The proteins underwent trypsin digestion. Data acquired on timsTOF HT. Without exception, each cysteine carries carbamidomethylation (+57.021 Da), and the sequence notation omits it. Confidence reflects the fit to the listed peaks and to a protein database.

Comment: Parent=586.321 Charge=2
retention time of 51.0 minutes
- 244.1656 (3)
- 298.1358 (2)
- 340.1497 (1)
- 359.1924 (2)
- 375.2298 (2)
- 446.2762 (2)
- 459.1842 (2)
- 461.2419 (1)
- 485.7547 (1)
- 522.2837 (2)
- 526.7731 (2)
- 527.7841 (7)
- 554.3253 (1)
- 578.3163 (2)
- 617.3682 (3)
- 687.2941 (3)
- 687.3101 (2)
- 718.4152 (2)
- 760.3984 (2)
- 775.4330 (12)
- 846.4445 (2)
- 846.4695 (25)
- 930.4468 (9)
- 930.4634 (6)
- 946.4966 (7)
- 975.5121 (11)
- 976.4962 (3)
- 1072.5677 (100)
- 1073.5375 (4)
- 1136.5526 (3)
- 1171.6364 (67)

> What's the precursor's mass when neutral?
In daltons, 1170.627, from (m/z − 1.00728) × 2.

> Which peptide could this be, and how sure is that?
VPEAGTELSLR (very high)

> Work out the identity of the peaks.
1072.5677 y10; 1171.6364 precursor; 846.4695 y8; 775.4330 y7; 975.5121 y9; 527.7841 y10-H2O(2+); 617.3682 y5; 718.4152 y6

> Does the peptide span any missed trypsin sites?
None present.

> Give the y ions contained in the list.
y5, y6, y7, y8, y9 and y10.

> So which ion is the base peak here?
At m/z 1072.5677: y10, corresponding to the last 10 residues (PEAGTELSLR), charge 1+.

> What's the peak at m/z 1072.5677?
m/z 1072.5677 = y10; the last 10 residues (PEAGTELSLR), charge 1+.